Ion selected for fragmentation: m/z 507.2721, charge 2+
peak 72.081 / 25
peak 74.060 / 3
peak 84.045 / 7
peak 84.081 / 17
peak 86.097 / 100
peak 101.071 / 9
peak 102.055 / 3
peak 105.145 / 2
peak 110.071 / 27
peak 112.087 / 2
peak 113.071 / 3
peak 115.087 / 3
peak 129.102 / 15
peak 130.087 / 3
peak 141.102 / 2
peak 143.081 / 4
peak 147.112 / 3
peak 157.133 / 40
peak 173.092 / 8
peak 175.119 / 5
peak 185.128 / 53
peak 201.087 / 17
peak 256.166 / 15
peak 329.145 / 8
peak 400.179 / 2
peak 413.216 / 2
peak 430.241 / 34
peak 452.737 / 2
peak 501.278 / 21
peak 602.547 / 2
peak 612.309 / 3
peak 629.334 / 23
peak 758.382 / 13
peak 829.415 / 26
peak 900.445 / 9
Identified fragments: 175.119: y1, 430.241: y4, 501.278: y5, 629.334: y6, 758.382: y7, 829.415: y8, 900.445: y9, 185.128: b2, 256.166: b3, 413.216: y4-NH3, 612.309: y6-NH3, 157.133: a2, 115.087: int. AA-CO, 143.081: int. AA, 173.092: int. AE-CO, 201.087: int. AE, 329.145: int. AEQ, 400.179: int. AAEQ, 74.060: immonium T, 84.045: immonium E-H2O, 86.097: immonium L/I, 101.071: immonium Q, 102.055: immonium E, 112.087: immonium R-NH3
Peptide call: LAAEQAPTGR
ID confidence: 99%
Mods: none
Calculated monoisotopic mass: 1012.5302 Da
Cleavages seen: 7 of 9
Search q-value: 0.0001
Protein's organism: Escherichia coli

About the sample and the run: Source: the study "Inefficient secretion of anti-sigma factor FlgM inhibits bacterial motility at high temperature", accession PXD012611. Material from Escherichia coli was analysed. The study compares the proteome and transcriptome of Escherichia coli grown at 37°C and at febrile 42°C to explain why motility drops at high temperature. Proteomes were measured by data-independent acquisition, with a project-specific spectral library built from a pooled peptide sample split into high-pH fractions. Experimental condition: run type: fraction series; material: cells; pool: peptides of all growth temperatures (37°C and 42°C); extract: high pH reversed-phase peptide fraction. Enzyme: trypsin. Mass spectrometer used: Q Exactive.